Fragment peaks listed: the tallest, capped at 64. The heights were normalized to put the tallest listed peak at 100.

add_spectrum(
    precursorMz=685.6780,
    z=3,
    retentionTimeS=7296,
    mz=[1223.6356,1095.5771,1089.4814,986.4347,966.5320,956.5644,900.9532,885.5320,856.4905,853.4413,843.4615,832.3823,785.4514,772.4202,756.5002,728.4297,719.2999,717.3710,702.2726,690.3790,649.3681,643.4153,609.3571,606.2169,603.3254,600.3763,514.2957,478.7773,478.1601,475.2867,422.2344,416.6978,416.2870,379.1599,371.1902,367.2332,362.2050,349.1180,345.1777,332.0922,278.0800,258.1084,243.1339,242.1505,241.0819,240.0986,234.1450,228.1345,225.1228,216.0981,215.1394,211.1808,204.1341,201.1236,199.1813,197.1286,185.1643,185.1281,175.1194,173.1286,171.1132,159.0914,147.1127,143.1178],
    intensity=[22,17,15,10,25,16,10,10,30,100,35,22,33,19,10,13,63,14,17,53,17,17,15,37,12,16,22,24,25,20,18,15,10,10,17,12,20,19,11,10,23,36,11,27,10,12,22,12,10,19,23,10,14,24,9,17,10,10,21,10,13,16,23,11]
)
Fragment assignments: 147.1127 y1+ +K, 234.1450 y2+ +S, 362.2050 y3+ +Q, 475.2867 y4+ +I, 690.3790 y6+ +SQ, 853.4413 y7+ +Y, 966.5320 y8+ +I, 1095.5771 y9+ +E, 1223.6356 y10+ +Q, 278.0800 b2+ +NM[+31.9898], 349.1180 b3+ +A, 478.1601 b4+ +E, 606.2169 b5+ +Q, 719.2999 b6+ +I, 832.3823 b7+ +I, 1089.4814 b9+ +QE, 345.1777 y3-NH3+, 332.0922 b3-NH3+, 702.2726 b6-NH3+, 215.1394 int(EI-CO), 216.0981 int(SQ), 225.1228 int(EI-H2O), 240.0986 int(EQ-H2O), 242.1505 int(QI), 243.1339 int(EI), 258.1084 int(EQ), 371.1902 int(EQI), 379.1599 int(YSQ)
Potential peptides:
#1 NM[+31.9898]AEQIIQEIYSQIQSK, probability 0.85
#2 another sequence or form, probability 0.15
Formula: C87H143N23O32S
Monoisotopic mass: 2053.9990 Da
Error: +6.4 ppm
Protein: Transketolase (TKT, P29401)
Organism: Homo sapiens
Order not shown by the fragments: N1-M2, S12-Q13

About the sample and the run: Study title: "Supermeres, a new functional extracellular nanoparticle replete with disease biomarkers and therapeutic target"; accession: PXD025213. The origin of the sample is Homo sapiens. Enzyme used for proteolysis: trypsin. Instrument used: Q Exactive Plus. Fragmentation used: HCD.